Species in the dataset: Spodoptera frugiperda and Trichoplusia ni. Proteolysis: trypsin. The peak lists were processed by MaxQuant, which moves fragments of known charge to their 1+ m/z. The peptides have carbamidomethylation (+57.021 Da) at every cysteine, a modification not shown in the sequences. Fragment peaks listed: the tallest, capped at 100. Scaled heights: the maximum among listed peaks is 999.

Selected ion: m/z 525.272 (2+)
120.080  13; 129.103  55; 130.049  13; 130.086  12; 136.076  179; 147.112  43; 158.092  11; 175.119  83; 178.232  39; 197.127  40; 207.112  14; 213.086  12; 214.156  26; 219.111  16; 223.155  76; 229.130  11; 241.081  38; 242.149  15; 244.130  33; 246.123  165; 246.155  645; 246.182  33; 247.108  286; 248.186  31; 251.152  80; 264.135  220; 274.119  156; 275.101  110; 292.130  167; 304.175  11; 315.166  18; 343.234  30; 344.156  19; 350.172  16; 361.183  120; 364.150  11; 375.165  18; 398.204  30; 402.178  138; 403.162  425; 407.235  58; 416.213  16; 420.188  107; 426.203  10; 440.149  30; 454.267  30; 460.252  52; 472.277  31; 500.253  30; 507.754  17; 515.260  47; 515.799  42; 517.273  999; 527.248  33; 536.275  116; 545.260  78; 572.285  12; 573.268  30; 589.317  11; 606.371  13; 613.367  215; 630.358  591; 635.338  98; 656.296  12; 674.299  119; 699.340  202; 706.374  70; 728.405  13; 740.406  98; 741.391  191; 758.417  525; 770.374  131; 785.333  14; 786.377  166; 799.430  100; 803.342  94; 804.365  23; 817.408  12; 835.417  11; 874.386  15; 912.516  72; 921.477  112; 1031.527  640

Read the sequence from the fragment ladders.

The precursor ion (m/z 525.272, charge 2+) has a neutral mass of 1048.529 Da.

For the y series, read from the C-terminus and start from water plus a proton (19.018):
y1 175.119: +156.101 = R
y2 246.155: +71.036 = A
y3 361.183: +115.028 = D
y4 460.252: +99.069 = V
y5 517.273: +57.021 = G
y6 630.358: +113.085 = L/I
y7 758.417: +128.059 = Q
y8 921.477: +163.060 = Y
Last y -> MH+ (whole peptide): 128.06 = Q

We read the b series from the N-terminus, starting from a proton (1.007):
b2 292.130: +291.123 = a gap that could be Q + Y
b3 420.188: +128.058 = Q

With a calculated mass of 1048.530 Da, QYQIGVDAR is the matched peptide. Note that the steps do not separate L from I.

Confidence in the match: 99%
Peaks accounted for: immonium Y 136.076, y1-NH3 158.092, y1 175.119, internal QI-CO 214.156, y2-NH3 229.130, internal QI 242.149, y2 246.155, a2 264.135, b2-H2O 274.119, b2-NH3 275.101, b2 292.130, y3-NH3 344.156, y3 361.183, b3-H2O 402.178, b3-NH3 403.162, b3 420.188, y4 460.252, b4-H2O 515.260, y5 517.273, b5-H2O 572.285, b5-NH3 573.268, y6 630.358, y7-H2O 740.406, y7-NH3 741.391, y7 758.417, b7-H2O 786.377, y8 921.477